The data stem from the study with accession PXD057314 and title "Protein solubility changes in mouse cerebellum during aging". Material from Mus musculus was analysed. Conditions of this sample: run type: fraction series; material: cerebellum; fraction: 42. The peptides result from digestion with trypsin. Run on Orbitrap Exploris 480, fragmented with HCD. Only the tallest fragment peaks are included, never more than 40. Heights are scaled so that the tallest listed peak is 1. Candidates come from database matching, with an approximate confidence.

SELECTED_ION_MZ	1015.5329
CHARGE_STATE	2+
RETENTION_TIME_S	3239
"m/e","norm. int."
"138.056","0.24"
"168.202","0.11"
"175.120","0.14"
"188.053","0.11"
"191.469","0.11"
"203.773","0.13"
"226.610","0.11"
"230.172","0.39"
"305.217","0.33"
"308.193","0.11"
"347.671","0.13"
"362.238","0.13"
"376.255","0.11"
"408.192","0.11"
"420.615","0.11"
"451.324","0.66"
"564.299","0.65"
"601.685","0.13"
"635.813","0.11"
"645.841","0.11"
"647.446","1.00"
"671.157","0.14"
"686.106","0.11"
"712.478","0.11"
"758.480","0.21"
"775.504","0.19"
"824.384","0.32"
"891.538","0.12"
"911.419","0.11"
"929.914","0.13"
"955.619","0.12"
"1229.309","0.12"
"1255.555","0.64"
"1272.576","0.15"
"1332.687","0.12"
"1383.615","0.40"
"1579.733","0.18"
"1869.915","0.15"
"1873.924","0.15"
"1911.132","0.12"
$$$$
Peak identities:
- 451.324: y1 +K(tmtpro)
- 647.446: y3 +PV
- 775.504: y4 +Q
- 362.238: b1 +(tmtpro)-G
- 564.299: b3 +SD
- 824.384: b5 +ME
- 911.419: b6 +S
- 1255.555: b9 +TQD
- 1383.615: b10 +Q
- 1579.733: b12 +PV
- 758.480: y4-NH3
- 305.217: whole tag
Interpretation: (tmtpro)-GSDMESTQDQPVK(tmtpro) - near certain, 99%
Chemical formula: C72[13C]14H142N18[15N]4O31S
Calculated monoisotopic mass: 2029.0283 Da
Mass error: +11.3 ppm
Bond coverage: 7 of 12
Source protein: Glycylpeptide N-tetradecanoyltransferase 1 (Nmt1, O70310)
Protein positions: 68-80
Measured neutral mass: 2029.051 Da
Stretches of unproven order: S2-D3, M4-E5, T7-D9, P11-V12